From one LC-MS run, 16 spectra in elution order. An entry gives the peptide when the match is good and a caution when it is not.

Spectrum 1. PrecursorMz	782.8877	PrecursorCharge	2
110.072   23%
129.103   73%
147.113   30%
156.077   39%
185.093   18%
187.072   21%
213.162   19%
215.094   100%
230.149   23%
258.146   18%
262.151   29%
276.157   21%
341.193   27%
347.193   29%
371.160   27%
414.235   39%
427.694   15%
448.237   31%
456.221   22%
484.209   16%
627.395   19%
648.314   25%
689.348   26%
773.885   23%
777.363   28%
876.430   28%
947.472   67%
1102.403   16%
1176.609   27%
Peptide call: none found

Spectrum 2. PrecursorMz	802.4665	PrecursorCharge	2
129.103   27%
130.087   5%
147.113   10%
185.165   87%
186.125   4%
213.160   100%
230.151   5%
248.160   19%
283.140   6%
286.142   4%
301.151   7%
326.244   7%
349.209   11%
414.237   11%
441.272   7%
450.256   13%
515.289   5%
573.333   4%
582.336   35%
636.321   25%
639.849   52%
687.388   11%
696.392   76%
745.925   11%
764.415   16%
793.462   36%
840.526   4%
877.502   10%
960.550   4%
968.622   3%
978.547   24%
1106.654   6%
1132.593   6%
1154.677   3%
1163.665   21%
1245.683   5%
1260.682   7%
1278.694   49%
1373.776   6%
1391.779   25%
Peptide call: LVIN(deam)GKTLKGETTTK
Estimated probability: 99%
Chemical formula: C70H126N18O24
Marked peaks: y1 (147.113), y2 (248.160), y3 (349.209), y4 (450.256), y6 (636.321), y7 (764.415), y8 (877.502), y9 (978.547), y11 (1163.665), y11^2+ (582.336), y12 (1278.694), y12^2+ (639.849), y13 (1391.779), y13^2+ (696.392), y14^2+ (745.925), b2 (213.160), b3 (326.244), b4 (441.272), b8 (840.526), b9 (968.622), b11 (1154.677), y1-H2O (129.103), y1-NH3 (130.087), y2-H2O (230.151), y11-H2O^2+ (573.333), y12-H2O (1260.682), y13-H2O (1373.776), y13-H2O^2+ (687.388), a2 (185.165), parent-H2O^2+ (793.462), int. GK (186.125), int. IN(deam)G (286.142), int. N(deam)GK (301.151), int. IN(deam)GK (414.237)

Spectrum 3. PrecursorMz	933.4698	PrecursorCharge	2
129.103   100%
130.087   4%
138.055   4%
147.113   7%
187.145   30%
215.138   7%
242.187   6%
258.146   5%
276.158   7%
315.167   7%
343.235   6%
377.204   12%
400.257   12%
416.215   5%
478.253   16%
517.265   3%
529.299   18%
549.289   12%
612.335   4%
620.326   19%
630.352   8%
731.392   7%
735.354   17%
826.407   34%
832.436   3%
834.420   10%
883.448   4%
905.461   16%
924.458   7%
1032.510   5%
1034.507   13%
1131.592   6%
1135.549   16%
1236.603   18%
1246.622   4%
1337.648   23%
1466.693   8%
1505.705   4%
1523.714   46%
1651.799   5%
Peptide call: TLKGETTTEAVDAATTEK
Estimated probability: 75%
Marked peaks: y1 (147.113), y2 (276.158), y3 (377.204), y4 (478.253), y5 (549.289), y6 (620.326), y7 (735.354), y8 (834.420), y9 (905.461), y10 (1034.507), y11 (1135.549), y12 (1236.603), y13 (1337.648), y14 (1466.693), y15 (1523.714), y16 (1651.799), y16^2+ (826.407), b2 (215.138), b3 (343.235), b4 (400.257), b5 (529.299), b6 (630.352), b7 (731.392), b8 (832.436), b11 (1131.592), b12 (1246.622), y1-H2O (129.103), y1-NH3 (130.087), y2-H2O (258.146), y15-H2O (1505.705), b6-H2O (612.335), a2 (187.145), parent-H2O^2+ (924.458), int. LK (242.187), int. KGE (315.167), int. KGET (416.215)

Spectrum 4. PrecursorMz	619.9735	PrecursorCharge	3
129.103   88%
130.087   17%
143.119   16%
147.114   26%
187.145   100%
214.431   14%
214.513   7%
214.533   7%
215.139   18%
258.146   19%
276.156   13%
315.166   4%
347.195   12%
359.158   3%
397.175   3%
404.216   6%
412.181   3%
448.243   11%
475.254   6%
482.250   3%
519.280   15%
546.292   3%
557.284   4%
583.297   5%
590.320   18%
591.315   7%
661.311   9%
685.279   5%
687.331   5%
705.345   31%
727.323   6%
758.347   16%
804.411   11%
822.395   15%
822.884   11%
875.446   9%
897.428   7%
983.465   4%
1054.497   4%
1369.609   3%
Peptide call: TLKGETTTEAVDAATAEK, carrying a sodium ion in place of a proton (+21.982 Da) at an undetermined site
Estimated probability: 90%
Marked peaks: y1 (147.114), y2 (276.156), y3 (347.195), y4 (448.243), y5 (519.280), y6 (590.320), y7 (705.345), y8 (804.411), y9 (875.446), y15^2+ (758.347), y16^2+ (822.395), b2 (215.139), b9 (983.465), b10 (1054.497), y1-H2O (129.103), y1-NH3 (130.087), y2-H2O (258.146), y7-H2O (687.331), b13-H2O^2+ (661.311), a2 (187.145), int. AATA (315.166), int. DAAT (359.158)

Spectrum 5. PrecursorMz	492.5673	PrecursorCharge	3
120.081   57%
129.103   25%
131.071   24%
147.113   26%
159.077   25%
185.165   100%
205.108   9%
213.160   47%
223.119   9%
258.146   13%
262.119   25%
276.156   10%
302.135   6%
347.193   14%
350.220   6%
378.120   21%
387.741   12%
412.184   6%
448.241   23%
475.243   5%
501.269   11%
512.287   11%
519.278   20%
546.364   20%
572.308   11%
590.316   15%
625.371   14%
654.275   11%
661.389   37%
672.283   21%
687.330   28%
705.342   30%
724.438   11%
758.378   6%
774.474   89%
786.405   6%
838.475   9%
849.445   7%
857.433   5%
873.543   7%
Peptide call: GET(-h2o)TTEAVDAATAEK
Estimated probability: 15%
Other contenders: GETT(-h2o)TEAVDAATAEK, 15%; GETTT(-h2o)EAVDAATAEK, 15%; GE(-h2o)TTTEAVDAATAEK, 15%
Marked peaks, taking the likeliest candidate: y1 (147.113), y2 (276.156), y3 (347.193), y4 (448.241), y5 (519.278), y6 (590.316), y7 (705.342), b7 (672.283), y1-H2O (129.103), y2-H2O (258.146), y5-H2O (501.269), y6-H2O (572.308), y7-H2O (687.330), y8-H2O (786.405), y9-H2O (857.433), b7-H2O (654.275), a2 (159.077), int. TEA (302.135)

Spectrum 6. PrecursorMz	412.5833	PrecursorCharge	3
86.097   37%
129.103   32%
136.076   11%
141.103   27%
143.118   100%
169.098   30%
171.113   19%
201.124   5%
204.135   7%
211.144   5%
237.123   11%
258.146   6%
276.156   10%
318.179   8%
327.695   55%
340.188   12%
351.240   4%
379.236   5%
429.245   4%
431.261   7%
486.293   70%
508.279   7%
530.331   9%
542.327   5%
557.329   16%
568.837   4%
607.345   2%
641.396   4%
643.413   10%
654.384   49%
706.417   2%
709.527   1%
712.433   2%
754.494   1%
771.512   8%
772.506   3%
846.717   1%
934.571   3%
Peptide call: VTTYKLVINGK
Estimated probability: 99%
Chemical formula: C57H98N14O16; Cleavage: one end was not made by the enzyme
Marked peaks: y2 (204.135), y3 (318.179), y4 (431.261), y5 (530.331), y6 (643.413), y7 (771.512), y8 (934.571), y10^2+ (568.837), b2 (201.124), b6 (706.417), y1-H2O (129.103), y7-NH3 (754.494), Imm-L/I (86.097), Imm-Y (136.076)

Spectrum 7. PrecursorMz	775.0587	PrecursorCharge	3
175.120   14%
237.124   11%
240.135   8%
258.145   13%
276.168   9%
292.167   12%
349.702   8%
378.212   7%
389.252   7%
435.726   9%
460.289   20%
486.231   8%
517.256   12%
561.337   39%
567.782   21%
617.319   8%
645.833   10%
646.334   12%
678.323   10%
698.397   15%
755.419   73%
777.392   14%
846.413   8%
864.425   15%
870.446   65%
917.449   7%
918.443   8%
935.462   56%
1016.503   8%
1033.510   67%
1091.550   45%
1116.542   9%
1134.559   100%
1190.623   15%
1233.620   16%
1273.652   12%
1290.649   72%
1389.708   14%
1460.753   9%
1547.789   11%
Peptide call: no peptide assigned

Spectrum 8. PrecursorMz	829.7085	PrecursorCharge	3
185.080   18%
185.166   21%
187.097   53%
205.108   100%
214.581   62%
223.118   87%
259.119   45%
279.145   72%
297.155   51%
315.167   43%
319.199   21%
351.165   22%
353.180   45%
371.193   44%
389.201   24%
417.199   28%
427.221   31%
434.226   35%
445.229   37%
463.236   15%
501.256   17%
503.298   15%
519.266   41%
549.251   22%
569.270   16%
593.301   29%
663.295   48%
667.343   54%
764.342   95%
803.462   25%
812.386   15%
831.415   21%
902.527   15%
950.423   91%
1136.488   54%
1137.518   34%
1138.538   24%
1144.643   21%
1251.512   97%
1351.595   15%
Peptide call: VFKQYANDNGVDGEWTNDDATK
Estimated probability: 40%
Marked peaks: y3 (319.199), y4 (434.226), y5 (549.251), y6 (663.295), y7 (764.342), y8 (950.423), y10 (1136.488), y11 (1251.512), b4 (503.298), b10^2+ (569.270), y4-NH3 (417.199)

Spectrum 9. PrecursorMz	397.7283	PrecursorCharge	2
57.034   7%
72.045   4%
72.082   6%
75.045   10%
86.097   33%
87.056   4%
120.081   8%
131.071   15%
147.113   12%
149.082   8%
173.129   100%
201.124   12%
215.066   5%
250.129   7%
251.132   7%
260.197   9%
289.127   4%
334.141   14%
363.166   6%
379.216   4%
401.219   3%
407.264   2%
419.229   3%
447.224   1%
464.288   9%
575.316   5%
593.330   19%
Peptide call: SLEGFIK picked at isotope +1
Estimated probability: 98%
Chemical formula: C37H60N8O11
Marked peaks: y1 (147.113), y2 (260.197), y3 (407.264), y4 (464.288), y5 (593.330), b2 (201.124), y5-H2O (575.316), a2 (173.129), int. EGF (334.141), int. LEGF (447.224), Imm-L/I (86.097), Imm-F (120.081)

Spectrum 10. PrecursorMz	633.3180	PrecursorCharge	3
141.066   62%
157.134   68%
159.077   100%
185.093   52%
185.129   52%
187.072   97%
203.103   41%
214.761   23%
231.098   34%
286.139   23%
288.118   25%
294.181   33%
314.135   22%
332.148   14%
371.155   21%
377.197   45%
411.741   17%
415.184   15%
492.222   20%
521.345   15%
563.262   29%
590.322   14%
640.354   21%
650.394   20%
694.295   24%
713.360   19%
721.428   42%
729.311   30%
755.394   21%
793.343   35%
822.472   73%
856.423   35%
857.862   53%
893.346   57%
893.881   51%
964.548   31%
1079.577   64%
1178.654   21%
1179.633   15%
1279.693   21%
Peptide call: GETTTETVDAATAEKVFK
Estimated probability: 75%
Marked peaks: y2 (294.181), y4 (521.345), y5 (650.394), y6 (721.428), y7 (822.472), y7^2+ (411.741), y9 (964.548), y10 (1079.577), y11 (1178.654), y12 (1279.693), y12^2+ (640.354), y14^2+ (755.394), b2 (187.072), b3 (288.118), b4-H2O (371.155), a2 (159.077), int. TT-H2O (185.093), int. TT (203.103), int. ET (231.098), int. VDA (286.139), int. ETT-H2O (314.135), int. ETT (332.148)

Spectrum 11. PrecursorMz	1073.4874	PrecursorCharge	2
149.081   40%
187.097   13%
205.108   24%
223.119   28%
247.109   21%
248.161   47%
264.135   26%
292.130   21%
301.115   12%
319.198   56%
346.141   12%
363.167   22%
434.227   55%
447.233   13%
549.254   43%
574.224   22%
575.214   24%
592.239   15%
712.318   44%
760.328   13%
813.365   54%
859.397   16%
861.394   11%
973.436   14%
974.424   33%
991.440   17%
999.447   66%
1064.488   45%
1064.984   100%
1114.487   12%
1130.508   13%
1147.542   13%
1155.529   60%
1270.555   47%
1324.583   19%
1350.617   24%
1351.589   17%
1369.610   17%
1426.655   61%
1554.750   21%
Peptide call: QYANDKGVDGVWTYDDATK
Estimated probability: 75%
Marked peaks: y2 (248.161), y3 (319.198), y4 (434.227), y5 (549.254), y6 (712.318), y7 (813.365), y8 (999.447), y10 (1155.529), y11 (1270.555), y13 (1426.655), y14 (1554.750), b2 (292.130), b3 (363.167), b5 (592.239), b11 (1147.542), b3-NH3 (346.141), b5-H2O (574.224), b5-NH3 (575.214), b7-NH3 (760.328), b8-NH3 (859.397), b9-H2O (973.436), b9-NH3 (974.424), b11-NH3 (1130.508), a2 (264.135), parent-H2O^2+ (1064.488), parent-NH3^2+ (1064.984), int. AND (301.115)

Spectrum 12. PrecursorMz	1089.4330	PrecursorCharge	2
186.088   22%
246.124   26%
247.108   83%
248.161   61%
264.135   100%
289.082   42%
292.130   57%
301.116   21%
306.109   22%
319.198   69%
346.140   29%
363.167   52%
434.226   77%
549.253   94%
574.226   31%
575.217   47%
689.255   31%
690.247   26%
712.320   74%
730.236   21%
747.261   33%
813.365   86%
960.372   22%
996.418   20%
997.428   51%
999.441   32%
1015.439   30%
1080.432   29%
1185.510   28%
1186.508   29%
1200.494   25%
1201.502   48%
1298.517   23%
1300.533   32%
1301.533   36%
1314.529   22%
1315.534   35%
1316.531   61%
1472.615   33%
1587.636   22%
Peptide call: QYANDNGDDGEWTYDDATK
Estimated probability: 75%
Marked peaks: y2 (248.161), y3 (319.198), y4 (434.226), y5 (549.253), y6 (712.320), y7 (813.365), y8 (999.441), y10 (1185.510), y11 (1300.533), b2 (292.130), b3 (363.167), b3-NH3 (346.140), b5-H2O (574.226), b5-NH3 (575.217), b6-NH3 (689.255), a2 (264.135), parent-H2O^2+ (1080.432), int. AN (186.088), int. AND (301.116), y10 iso1 (1186.508), y11 iso1 (1301.533)

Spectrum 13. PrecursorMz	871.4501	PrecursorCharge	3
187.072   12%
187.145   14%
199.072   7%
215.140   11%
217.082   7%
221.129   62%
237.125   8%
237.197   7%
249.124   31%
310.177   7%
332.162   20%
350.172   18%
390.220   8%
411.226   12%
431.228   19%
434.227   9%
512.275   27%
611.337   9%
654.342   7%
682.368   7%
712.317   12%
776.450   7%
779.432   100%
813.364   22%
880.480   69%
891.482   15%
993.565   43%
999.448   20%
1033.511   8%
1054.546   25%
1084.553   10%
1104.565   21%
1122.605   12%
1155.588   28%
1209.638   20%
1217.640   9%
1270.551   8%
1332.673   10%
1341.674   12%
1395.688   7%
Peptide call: TFTVTEKPEAIDASELTPAVTTYK
Estimated probability: 75%
Marked peaks: y2 (310.177), y3 (411.226), y4 (512.275), y5 (611.337), y7 (779.432), y7^2+ (390.220), y8 (880.480), y9 (993.565), y10 (1122.605), y11 (1209.638), y13 (1395.688), b2 (249.124), b3 (350.172), b9 (1033.511), b10 (1104.565), b11 (1217.640), b12 (1332.673), b3-H2O (332.162), b4-H2O (431.228), a2 (221.129), int. DA (187.072), int. LT-CO (187.145), int. SE-H2O (199.072), int. LT (215.140), int. SE (217.082)

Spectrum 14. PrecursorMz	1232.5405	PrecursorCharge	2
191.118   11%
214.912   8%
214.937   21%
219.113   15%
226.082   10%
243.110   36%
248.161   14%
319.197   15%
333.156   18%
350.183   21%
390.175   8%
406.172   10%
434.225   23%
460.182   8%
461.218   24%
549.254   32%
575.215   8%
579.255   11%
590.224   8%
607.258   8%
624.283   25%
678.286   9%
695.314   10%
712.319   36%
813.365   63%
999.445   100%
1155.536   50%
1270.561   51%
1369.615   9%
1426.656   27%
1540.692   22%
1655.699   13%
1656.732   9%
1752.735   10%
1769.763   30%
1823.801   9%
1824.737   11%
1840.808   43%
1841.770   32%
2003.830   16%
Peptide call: AFNQYANDNGVDGVWTYDDATK
Estimated probability: 75%
Marked peaks: y2 (248.161), y3 (319.197), y4 (434.225), y5 (549.254), y6 (712.319), y7 (813.365), y8 (999.445), y10 (1155.536), y11 (1270.561), y12 (1369.615), y13 (1426.656), y14 (1540.692), y15 (1655.699), y16 (1769.763), y17 (1840.808), y18 (2003.830), b2 (219.113), b3 (333.156), b4 (461.218), b5 (624.283), b6 (695.314), b16 (1752.735), y17-NH3 (1823.801), b5-NH3 (607.258), b6-NH3 (678.286), a2 (191.118), int. NQ (243.110), int. FNQ (390.175), int. NQY (406.172)

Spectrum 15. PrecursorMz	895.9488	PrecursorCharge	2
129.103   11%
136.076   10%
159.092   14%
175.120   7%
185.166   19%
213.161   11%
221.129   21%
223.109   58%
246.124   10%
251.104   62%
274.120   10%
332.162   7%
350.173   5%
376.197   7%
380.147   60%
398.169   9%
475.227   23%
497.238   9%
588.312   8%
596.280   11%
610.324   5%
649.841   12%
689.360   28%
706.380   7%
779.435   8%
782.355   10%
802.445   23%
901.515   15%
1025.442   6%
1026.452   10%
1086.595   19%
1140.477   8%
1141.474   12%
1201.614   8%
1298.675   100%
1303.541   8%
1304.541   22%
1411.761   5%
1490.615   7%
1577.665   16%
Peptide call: SYELPDGNIITVGNE(me)R
Estimated probability: 45%
Marked peaks: y1 (175.120), y5 (588.312), y6 (689.360), y7 (802.445), y10 (1086.595), y11 (1201.614), y12 (1298.675), y12^2+ (649.841), y13 (1411.761), y13^2+ (706.380), b2 (251.104), b3 (380.147), a2 (223.109), int. PDGNI (497.238), int. PDGNII (610.324), Imm-Y (136.076)

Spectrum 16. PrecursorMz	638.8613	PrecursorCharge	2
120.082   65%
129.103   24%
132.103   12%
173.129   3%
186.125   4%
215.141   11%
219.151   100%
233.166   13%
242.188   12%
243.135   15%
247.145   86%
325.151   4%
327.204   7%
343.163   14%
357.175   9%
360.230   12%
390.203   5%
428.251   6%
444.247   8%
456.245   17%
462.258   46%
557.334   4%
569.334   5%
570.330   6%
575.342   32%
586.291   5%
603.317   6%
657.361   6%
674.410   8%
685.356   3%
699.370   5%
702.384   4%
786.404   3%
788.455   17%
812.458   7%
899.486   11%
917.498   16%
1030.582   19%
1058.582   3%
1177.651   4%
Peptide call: VFLENVIKDSI
Estimated probability: 99%
Chemical formula: C59H97N13O18; Cleavage: one end was not made by the enzyme
Marked peaks: y1 (132.103), y4 (462.258), y5 (575.342), y6 (674.410), y7 (788.455), y8 (917.498), y9 (1030.582), y10 (1177.651), b2 (247.145), b3 (360.230), b5 (603.317), b6 (702.384), y4-H2O (444.247), y5-H2O (557.334), y8-H2O (899.486), b5-NH3 (586.291), b6-NH3 (685.356), a2 (219.151), int. LE-CO (215.141), int. IK (242.188), int. LE (243.135), int. ENV-H2O (325.151), int. NVI (327.204), int. ENV (343.163), int. FLE (390.203), int. LENV (456.245), Imm-F (120.082)

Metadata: The sample was taken from Plasmodium falciparum 3D7. The study identifies proteins associated with var virulence gene regulatory elements in Plasmodium falciparum by targeting a tagged, catalytically inactive Cas9 to var promoters or introns, cross-linking, and immunoprecipitating chromatin for label-free proteomics. A non-targeted dCas9 strain served as background control, with replicate immunoprecipitations per strain. Formaldehyde cross-linked ring-stage parasites, nuclear chromatin sonicated, anti-HA immunoprecipitation of dCas9-3HA, on-bead trypsin/LysC digestion, C18 StageTip desalting; nanoLC-MS/MS data-dependent label-free on Q Exactive HF-X. Sample details: strain: 3D7. Digestion: trypsin. Instrument: Q Exactive HF-X (fragmentation by HCD).